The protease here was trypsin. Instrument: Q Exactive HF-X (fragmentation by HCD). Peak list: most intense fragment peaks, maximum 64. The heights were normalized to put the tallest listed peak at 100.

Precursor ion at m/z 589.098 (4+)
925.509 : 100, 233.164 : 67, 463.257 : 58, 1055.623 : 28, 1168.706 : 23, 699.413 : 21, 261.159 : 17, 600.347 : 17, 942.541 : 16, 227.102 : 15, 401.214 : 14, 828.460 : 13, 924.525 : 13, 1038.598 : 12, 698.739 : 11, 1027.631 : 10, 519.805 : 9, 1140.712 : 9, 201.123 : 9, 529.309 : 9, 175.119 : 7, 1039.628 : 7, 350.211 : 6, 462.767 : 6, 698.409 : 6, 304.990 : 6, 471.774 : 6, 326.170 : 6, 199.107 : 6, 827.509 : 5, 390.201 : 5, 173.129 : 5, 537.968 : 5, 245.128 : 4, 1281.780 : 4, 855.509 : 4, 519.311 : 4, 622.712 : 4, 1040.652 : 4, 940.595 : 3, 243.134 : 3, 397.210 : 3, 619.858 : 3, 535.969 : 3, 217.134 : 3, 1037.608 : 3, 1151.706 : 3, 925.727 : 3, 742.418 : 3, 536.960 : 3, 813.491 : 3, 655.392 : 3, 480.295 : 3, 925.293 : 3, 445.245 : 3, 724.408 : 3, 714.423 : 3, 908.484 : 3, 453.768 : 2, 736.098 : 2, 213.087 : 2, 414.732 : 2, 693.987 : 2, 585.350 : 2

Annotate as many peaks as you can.
175.119 [y1] | 401.214 [y3] | 529.309 [y4] | 600.347 [y5] | 699.413 [y6] | 350.211 [y6 2+] | 828.460 [y7] | 414.732 [y7 2+] | 925.509 [y8] | 463.257 [y8 2+] | 1038.598 [y9] | 519.805 [y9 2+] | 619.858 [y11 2+] | 655.392 [y17 3+] | 698.409 [y18 3+] | 736.098 [y19 3+] | 261.159 [b2] | 390.201 [b3] | 855.509 [b7] | 908.484 [y8-NH3] | 233.164 [a2] | 827.509 [a7] | 173.129 [int. IS-CO] | 199.107 [int. PE-CO] | 201.123 [int. IS] | 217.134 [int. PF-CO] | 227.102 [int. PE] | 243.134 [int. LE] | 245.128 [int. PF] | 326.170 [int. PEV] | 397.210 [int. PEVA] | 445.245 [int. PFIS] | 698.739 [y18 3+ isotope]

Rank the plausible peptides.
  FLEVLRPFISILPEVAKPER | 99%